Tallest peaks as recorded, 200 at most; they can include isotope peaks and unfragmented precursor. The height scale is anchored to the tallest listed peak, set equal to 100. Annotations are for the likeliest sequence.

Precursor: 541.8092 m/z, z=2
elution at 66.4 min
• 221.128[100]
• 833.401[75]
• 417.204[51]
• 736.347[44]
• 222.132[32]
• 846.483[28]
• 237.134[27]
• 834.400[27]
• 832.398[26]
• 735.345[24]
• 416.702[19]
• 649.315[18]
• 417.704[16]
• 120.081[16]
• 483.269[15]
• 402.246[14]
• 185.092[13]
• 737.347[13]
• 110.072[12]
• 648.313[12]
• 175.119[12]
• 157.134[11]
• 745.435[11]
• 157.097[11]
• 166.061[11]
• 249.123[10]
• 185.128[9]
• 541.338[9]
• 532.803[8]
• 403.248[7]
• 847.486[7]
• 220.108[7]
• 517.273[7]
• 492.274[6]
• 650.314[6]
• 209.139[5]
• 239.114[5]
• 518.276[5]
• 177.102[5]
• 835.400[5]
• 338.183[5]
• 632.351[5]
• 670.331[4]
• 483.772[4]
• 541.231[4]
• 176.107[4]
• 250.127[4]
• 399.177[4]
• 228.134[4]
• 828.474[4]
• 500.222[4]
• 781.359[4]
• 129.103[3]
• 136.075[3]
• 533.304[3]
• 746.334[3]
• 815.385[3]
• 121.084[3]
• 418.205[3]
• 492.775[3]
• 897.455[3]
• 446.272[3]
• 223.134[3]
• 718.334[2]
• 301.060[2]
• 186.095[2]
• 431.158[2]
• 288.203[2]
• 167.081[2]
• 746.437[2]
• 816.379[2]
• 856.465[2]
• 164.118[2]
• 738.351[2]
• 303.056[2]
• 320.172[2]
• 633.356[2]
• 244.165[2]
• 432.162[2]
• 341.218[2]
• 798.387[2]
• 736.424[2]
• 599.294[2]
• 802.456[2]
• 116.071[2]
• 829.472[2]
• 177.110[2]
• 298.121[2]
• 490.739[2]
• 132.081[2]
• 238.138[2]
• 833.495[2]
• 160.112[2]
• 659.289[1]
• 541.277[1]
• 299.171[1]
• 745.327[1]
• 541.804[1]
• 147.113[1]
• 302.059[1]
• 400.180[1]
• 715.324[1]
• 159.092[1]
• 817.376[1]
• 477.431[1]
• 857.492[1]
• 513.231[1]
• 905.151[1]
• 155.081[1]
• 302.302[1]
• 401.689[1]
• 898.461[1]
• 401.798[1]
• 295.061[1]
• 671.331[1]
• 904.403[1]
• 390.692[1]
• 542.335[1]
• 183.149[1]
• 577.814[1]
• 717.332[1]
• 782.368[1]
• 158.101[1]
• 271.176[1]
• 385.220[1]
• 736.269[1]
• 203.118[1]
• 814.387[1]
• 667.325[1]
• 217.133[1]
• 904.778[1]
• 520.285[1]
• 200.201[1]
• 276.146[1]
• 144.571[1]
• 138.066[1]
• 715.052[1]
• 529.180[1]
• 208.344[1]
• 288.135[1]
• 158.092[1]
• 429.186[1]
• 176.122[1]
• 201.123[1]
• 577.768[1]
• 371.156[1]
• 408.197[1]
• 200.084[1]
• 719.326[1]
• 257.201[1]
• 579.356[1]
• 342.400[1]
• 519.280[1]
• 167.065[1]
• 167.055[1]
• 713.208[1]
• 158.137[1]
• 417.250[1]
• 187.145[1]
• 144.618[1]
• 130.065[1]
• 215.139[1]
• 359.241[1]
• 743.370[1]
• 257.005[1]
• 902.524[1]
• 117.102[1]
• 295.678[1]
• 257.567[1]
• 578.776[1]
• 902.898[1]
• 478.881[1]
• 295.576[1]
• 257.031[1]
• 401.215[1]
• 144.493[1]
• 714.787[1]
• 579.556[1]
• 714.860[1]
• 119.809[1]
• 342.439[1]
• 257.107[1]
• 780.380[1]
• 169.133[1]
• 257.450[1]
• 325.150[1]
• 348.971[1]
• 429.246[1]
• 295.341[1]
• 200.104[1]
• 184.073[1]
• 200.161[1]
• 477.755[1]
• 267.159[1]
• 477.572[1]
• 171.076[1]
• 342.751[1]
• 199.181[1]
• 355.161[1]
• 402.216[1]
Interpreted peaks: immonium H (110.072), y1-NH3 (158.092), immonium W (159.092), y1 (175.119), y1 iso1 (176.122), a2 (209.139), b4-H2O(2+) (217.133), b2 (237.134), b2 iso1 (238.138), y2-NH3 (271.176), y2 (288.203), b3-H2O (320.172), b3 (338.183), y3 (359.241), y4-NH3 (429.246), y4 (446.272), y8-H2O(2+) (483.269), y8-H2O(2+) iso1 (483.772), y8(2+) (492.274), y8(2+) iso1 (492.775), parent-H2O(2+) (532.803), parent-H2O(2+) iso1 (533.304), y5 (632.351), y5 iso1 (633.356), y6 (745.435), y6 iso1 (746.437), y7-H2O (828.474), y7-H2O iso1 (829.472), y7 (846.483), y7 iso1 (847.486)
Sequence: VHTLWSALR
How sure: 99%
Alternatives: none
Calculated monoisotopic mass: 1081.6033 Da; Explained intensity: 18%; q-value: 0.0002; Species: Phaffia rhodozyma; Precursor neutral mass: 1081.604 Da; Order not fixed by the main ion series: none
Further peaks fit a co-eluting peptide: TFPSMDNLR [z=2] - b2 (249.123), y3 (402.246), y4 (517.273), y5 (648.313), y6 (735.345), y7 (832.398)

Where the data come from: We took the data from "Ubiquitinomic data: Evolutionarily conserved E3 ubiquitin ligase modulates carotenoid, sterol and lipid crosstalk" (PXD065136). The sample analysed here came from Phaffia rhodozyma. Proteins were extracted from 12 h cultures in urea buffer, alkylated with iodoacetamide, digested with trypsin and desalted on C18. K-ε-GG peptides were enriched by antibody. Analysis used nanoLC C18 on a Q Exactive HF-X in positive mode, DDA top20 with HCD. The sample: strain: CBS 6938; genotype: wild type; material: cells; time: 12 h culture; extract: K-ε-GG ubiquitin remnant peptide enrichment. The protease here was trypsin. The measurements used Q Exactive HF-X as the mass spectrometer and HCD for fragmentation.